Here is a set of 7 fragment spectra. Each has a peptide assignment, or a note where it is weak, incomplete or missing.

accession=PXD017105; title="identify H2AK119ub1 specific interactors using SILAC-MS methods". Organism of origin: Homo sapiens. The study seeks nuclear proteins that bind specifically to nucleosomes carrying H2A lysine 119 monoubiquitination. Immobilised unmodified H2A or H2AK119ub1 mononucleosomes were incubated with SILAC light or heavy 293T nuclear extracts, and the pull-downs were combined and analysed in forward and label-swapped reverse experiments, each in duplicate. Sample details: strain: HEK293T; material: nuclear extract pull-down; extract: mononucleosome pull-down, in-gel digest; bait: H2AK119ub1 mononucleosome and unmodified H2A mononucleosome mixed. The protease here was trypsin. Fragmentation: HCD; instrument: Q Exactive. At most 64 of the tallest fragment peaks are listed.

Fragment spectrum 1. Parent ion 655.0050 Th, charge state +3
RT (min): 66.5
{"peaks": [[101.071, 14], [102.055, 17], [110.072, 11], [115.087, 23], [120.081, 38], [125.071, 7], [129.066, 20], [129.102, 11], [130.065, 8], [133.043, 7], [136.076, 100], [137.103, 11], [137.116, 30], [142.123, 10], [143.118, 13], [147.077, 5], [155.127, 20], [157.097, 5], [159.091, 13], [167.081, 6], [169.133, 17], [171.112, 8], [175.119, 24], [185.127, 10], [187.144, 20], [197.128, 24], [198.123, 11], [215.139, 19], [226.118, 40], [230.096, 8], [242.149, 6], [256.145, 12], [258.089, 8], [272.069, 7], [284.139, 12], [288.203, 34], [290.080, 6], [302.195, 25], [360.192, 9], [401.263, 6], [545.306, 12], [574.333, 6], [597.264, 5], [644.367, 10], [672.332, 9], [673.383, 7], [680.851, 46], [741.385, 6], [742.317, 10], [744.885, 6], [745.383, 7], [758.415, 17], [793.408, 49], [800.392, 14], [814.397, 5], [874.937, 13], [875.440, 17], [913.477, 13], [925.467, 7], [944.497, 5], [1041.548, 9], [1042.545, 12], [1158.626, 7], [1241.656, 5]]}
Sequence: unknown

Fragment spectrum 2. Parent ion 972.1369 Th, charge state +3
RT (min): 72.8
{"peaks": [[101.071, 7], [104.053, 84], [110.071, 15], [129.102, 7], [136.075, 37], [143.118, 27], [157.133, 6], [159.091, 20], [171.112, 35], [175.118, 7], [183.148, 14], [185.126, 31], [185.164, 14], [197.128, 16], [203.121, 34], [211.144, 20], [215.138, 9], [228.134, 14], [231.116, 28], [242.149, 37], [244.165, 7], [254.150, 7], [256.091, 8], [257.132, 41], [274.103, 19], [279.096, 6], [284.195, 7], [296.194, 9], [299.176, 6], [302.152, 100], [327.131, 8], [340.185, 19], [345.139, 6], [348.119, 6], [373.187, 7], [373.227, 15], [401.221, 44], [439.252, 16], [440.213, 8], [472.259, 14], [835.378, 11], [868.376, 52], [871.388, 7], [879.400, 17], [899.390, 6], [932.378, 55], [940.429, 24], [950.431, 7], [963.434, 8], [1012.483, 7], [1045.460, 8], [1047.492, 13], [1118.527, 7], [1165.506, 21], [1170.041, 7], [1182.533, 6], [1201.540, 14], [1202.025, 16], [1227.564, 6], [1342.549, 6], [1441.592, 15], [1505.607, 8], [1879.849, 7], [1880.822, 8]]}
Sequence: GIMVLAGDTLPIEVYC[Carbamidomethyl]HLPVM[Oxidation]C[Carbamidomethyl]EDR[Label:13C(6)15N(4)]
Chance of being right: 90%
Elemental formula: C119[13C]6H202N28[15N]4O39S4
Fragment assignments: 302.152 b3 | 104.053 Imm-M | 932.378 y7 | 868.376 y7-CH4SO | 401.221 b4 | 242.149 LAG internal | 136.075 Imm-Y | 171.112 b2 | 203.121 MV-CO internal | 185.126 y1 | 231.116 MV internal | 143.118 a2 | 1165.506 y19 2+ | 211.144 LP internal | 274.103 GDT internal | 340.185 PIE internal | 439.252 PIEV internal | 197.128 PV internal | 110.071 Imm-H | 373.227 a4 | 183.148 LP-CO internal | 215.138 TL internal | 1505.607 y11 | 1045.460 y8 | 256.091 GDT-H2O internal | 963.434 y15-H2O 2+ | 284.195 VLA internal | 1118.527 y9-CH4SO | 1879.849 y15-CH4SO | 1342.549 y10 | 345.139 AGDT internal | 1182.533 y9

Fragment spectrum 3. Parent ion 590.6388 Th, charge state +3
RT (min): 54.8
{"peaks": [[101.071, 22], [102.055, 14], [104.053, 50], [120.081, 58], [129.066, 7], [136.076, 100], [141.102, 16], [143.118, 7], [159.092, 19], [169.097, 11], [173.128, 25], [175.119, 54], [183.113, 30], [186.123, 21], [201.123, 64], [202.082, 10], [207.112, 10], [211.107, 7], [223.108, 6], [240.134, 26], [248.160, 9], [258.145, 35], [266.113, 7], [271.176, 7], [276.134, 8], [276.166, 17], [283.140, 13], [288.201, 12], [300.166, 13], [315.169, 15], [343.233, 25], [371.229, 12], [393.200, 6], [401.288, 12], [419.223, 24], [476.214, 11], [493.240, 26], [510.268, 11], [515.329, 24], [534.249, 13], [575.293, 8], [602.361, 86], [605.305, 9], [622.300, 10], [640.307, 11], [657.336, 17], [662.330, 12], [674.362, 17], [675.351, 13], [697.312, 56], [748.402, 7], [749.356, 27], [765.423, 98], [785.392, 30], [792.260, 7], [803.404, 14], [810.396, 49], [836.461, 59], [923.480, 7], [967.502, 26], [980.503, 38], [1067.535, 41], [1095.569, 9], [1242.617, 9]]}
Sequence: EVNK[Carbamidomethyl]FQMAYSNLLR
Chance of being right: 45%
Other candidates: [Carbamidomethyl]-EVNKFQMAYSNLLR (20%); E[Carbamidomethyl]VNKFQMAYSNLLR (5%); none of these (30%)
Fragment assignments, assuming the first: 136.076 Imm-Y | 765.423 y6 | 602.361 y5 | 201.123 a2 | 836.461 y7 | 120.081 Imm-F | 175.119 y1 | 104.053 Imm-M | 785.392 b6-H2O | 967.502 y8 | 515.329 y4 | 101.071 Imm-Q | 657.336 b5-H2O | 315.169 a3 | 102.055 a1 | 803.404 b6 | 675.351 b5 | 300.166 NK[Carbamidomethyl] internal | 288.201 y2 | 401.288 y3 | 510.268 b4-H2O | 202.082 SN internal | 1095.569 y9 | 1242.617 y10 | 276.134 FQ internal | 575.293 NK[Carbamidomethyl]FQ internal | 211.107 b2-H2O | 748.402 y6-NH3 | 271.176 y2-NH3 | 393.200 b6-H2O 2+

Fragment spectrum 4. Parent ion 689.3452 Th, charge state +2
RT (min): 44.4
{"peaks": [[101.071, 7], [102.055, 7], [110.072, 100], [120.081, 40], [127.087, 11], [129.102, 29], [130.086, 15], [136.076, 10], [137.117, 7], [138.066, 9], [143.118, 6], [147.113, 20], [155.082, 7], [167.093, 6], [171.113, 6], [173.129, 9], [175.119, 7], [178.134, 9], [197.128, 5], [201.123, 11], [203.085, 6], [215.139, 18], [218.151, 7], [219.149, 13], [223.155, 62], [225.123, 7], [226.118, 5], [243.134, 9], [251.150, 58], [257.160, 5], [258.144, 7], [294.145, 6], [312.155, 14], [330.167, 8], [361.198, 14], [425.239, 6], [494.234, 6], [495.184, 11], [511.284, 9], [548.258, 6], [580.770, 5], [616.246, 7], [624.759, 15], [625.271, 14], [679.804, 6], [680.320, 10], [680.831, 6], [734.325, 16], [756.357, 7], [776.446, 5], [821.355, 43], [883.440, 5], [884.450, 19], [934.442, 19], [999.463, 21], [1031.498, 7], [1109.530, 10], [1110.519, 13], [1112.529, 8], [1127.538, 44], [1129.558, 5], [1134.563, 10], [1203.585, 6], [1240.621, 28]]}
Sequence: HLQDLMEGLTAK plus a sodium ion in place of a proton (+21.982 Da), site not determined
Chance of being right: 90%
Fragment assignments: 110.072 Imm-H | 223.155 a2 | 251.150 b2 | 1127.538 y10 | 129.102 y1-H2O | 1240.621 y11 | 147.113 y1 | 884.450 y8 | 215.139 LT internal | 130.086 y1-NH3 | 312.155 y6-NH3 2+ | 361.198 b3-H2O | 1110.519 y10-NH3 | 201.123 y2-NH3 | 1109.530 y10-H2O | 218.151 y2 | 101.071 Imm-Q | 143.118 GL-CO internal | 680.831 parent-NH3 2+ | 494.234 b4 | 171.113 GL internal | 197.128 LT-H2O internal | 580.770 b10 2+

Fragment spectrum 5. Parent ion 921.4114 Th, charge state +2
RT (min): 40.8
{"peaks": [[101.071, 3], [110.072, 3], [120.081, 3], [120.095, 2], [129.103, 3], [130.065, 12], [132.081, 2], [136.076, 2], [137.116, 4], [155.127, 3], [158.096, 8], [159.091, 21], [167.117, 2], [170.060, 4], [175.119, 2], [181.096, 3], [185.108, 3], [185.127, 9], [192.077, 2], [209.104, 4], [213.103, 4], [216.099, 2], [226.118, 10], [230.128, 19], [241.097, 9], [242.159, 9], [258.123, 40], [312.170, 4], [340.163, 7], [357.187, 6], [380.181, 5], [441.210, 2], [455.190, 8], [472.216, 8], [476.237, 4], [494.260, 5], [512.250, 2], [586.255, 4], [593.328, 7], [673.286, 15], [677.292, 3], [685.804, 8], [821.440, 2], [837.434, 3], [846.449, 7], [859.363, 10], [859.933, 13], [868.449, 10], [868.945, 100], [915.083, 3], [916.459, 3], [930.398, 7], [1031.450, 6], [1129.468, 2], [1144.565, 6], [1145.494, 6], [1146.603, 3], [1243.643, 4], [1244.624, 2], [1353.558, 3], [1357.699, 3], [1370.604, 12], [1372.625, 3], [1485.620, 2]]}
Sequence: WAVDPQNTAWSNDDSK[Label:13C(6)15N(2)]
Chance of being right: 99%
Elemental formula: C73[13C]6H112N20[15N]2O29
Fragment assignments: 258.123 b2 | 159.091 Imm-W | 230.128 a2 | 673.286 y6 | 1370.604 b12 | 859.363 y7 | 226.118 PQ internal | 242.159 y2 | 472.216 b4 | 685.804 y12 2+ | 455.190 y4-NH3 | 930.398 y8 | 340.163 y3-NH3 | 1031.450 y9 | 1145.494 y10 | 357.187 b3 | 137.116 y1-H2O | 586.255 y5 | 677.292 y12-NH3 2+ | 101.071 Imm-Q | 155.127 y1 | 1353.558 y12-NH3 | 1485.620 b13 | 216.099 NT internal | 441.210 PQNT internal

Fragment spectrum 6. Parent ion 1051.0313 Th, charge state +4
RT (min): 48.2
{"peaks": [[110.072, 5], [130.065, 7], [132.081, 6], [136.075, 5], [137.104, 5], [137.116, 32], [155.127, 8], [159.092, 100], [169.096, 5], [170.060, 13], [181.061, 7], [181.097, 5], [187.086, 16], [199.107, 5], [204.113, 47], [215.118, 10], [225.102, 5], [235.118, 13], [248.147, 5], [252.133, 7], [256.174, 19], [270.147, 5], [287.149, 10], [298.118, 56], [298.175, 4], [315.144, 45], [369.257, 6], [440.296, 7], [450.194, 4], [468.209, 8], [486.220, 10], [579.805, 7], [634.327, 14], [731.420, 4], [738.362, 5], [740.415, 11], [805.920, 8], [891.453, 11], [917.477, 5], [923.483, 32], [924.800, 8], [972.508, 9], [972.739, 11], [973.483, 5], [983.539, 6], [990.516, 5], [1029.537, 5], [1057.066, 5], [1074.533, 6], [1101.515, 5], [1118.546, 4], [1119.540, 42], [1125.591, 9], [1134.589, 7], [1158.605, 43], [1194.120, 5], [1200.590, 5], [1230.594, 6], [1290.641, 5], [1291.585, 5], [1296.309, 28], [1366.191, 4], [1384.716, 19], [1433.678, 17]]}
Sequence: WQPTASEPVK[Label:13C(6)15N(2)]DADPHFHHFLLSQTEK[Label:13C(6)15N(2)]PAVC[Carbamidomethyl]YQAITK[Label:13C(6)15N(2)]
Chance of being right: 90%
Elemental formula: C172[13C]18H282N44[15N]6O55S
Fragment assignments: 159.092 Imm-W | 298.118 b2-NH3 | 315.144 b2 | 1158.605 y10 | 923.483 y23 3+ | 137.116 y1-H2O | 1296.309 y34 3+ | 1384.716 y23 2+ | 256.174 y2 | 1433.678 b13 | 634.327 PVK[Label:13C(6)15N(2)]DAD internal | 235.118 PH internal | 891.453 y7 | 486.220 PTASE internal | 287.149 a2 | 972.508 y8-H2O | 1125.591 y19 2+ | 155.127 y1 | 440.296 y4 | 579.805 y10 2+ | 252.133 PTA-H2O internal | 1134.589 y29 3+ | 983.539 y17 2+ | 1230.594 b11-NH3 | 369.257 y3 | 199.107 PT internal | 136.075 Imm-Y | 990.516 y8 | 181.097 PT-H2O internal | 973.483 y8-NH3 | 270.147 PTA internal | 169.096 PA internal | 110.072 Imm-H | 1057.066 y18 2+ | 1194.120 y20 2+ | 731.420 y6

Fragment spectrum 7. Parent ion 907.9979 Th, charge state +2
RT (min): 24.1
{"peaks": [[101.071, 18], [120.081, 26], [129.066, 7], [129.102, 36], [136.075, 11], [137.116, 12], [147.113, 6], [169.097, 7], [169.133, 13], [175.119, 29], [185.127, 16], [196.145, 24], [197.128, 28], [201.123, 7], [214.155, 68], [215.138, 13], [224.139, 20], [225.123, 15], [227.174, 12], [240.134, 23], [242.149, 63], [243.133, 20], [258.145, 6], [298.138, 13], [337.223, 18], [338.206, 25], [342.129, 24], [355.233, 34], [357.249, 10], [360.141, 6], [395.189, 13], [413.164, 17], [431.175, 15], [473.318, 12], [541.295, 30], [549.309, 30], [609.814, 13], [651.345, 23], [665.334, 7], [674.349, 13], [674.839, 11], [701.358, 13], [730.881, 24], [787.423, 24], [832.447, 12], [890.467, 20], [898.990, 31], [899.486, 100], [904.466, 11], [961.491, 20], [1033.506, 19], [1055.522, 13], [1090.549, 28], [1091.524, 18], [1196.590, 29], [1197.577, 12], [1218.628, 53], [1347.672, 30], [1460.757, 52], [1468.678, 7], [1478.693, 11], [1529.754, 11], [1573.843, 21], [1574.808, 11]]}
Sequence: QIILEKEETEELK[Carbamidomethyl]R
Chance of being right: 65%
Other candidates: none of these (35%)
Fragment assignments: 899.486 parent-NH3 2+ | 214.155 a2 | 242.149 b2 | 1218.628 y9 | 1460.757 y11 | 355.233 b3 | 898.990 parent-H2O 2+ | 1347.672 y10 | 175.119 y1 | 338.206 b3-NH3 | 787.423 y12 2+ | 342.129 EET-H2O internal | 730.881 y11 2+ | 240.134 EK-H2O internal | 1573.843 y12 | 243.133 LE internal | 224.139 b2-H2O | 961.491 y7 | 101.071 a1 | 337.223 b3-H2O | 225.123 b2-NH3 | 609.814 y9 2+ | 215.138 LE-CO internal | 227.174 II internal | 832.447 y6 | 473.318 y3 | 665.334 y10-H2O 2+ | 258.145 EK internal | 360.141 EET internal